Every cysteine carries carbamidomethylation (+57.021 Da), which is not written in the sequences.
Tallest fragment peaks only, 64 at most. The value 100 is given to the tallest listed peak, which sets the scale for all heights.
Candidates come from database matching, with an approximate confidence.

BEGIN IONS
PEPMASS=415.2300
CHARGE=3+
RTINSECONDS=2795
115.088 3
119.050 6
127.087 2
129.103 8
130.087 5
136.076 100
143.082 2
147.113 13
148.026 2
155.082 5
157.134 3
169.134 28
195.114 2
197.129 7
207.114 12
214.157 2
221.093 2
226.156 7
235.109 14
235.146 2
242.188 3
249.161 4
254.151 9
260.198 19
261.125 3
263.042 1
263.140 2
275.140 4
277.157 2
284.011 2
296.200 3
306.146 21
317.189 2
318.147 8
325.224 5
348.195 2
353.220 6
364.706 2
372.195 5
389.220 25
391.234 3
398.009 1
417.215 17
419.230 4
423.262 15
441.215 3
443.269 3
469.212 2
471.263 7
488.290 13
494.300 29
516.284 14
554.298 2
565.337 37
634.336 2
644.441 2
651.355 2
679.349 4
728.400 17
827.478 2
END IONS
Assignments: 147.113 y1 +K, 260.198 y2 +L, 423.262 y3 +Y, 494.300 y4 +A, 565.337 y5 +A, 728.400 y6 +Y, 364.706 y6++, 827.478 y7 +V, 221.093 b2 +YG, 318.147 b3 +P, 417.215 b4 +V, 516.284 b5 +V, 679.349 b6 +Y, 129.103 y1-H2O, 130.087 y1-NH3, 242.188 y2-H2O, 389.220 a4, 488.290 a5, 651.355 a6, 115.088 int. AA-CO, 127.087 int. GP-CO, 143.082 int. AA, 155.082 int. GP, 169.134 int. PV-CO, 197.129 int. PV, 207.114 int. YA-CO, 235.109 int. YA, 235.146 int. VY-CO, 249.161 int. YL-CO, 254.151 int. GPV, 263.140 int. VY, 277.157 int. YL, 296.200 int. PVV, 306.146 int. YAA, 348.195 int. AYL, 353.220 int. GPVV, 419.230 int. AAYL, 469.212 int. YAAY, 136.076 imm. Y
Call: YGPVVYAAYLK
Chance of being right: 0.99
Molecular formula: C62H90N12O15
Precursor error: +2.7 ppm
Matched intensity: 88%
Backbone bonds with an ion: 9 of 10

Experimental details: Sample origin: Homo sapiens. Enzyme: trypsin. Peptides were fragmented with HCD.